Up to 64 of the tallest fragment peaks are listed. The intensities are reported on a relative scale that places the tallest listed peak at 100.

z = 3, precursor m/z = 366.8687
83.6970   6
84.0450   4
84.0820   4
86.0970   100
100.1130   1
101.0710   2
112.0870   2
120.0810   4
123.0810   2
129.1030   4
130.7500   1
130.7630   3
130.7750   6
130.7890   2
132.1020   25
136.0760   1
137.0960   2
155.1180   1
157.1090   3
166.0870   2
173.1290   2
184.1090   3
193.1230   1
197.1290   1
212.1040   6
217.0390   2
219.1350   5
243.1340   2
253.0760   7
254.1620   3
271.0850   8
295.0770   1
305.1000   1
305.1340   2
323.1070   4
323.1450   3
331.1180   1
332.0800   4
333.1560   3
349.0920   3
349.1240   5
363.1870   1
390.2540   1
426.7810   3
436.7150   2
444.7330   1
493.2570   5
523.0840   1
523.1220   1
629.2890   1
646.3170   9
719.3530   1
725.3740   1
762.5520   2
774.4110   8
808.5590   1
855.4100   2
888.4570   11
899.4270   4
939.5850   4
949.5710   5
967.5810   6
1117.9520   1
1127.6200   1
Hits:
1. LPNKNRDEL, firm, 99%
Modifications: none | Formula: C46H79N15O16 | Cleavages seen: 5 of 8 | Stretches of unproven order: N5-E8
Ion assignments:
immonium E-H2O 84.0450
immonium K-NH3 84.0820
immonium L/I 86.0970
immonium R-NH3 112.0870
y1 132.1020
internal PN-CO 184.1090
internal PN 212.1040
y2-H2O 243.1340
y7^2 444.7330
y8^2 493.2570
y5-NH3 629.2890
y5 646.3170
internal PNKNRD 725.3740
y6 774.4110
y7 888.4570

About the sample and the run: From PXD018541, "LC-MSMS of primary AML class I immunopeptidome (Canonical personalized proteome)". Sampled organism(s): Homo sapiens. Sample details: material: leukemic blasts; clinical group: acute myeloid leukemia; extract: MHC class I peptides. No enzymatic digestion preceded the measurement of these peptides. Instrument: Q Exactive HF.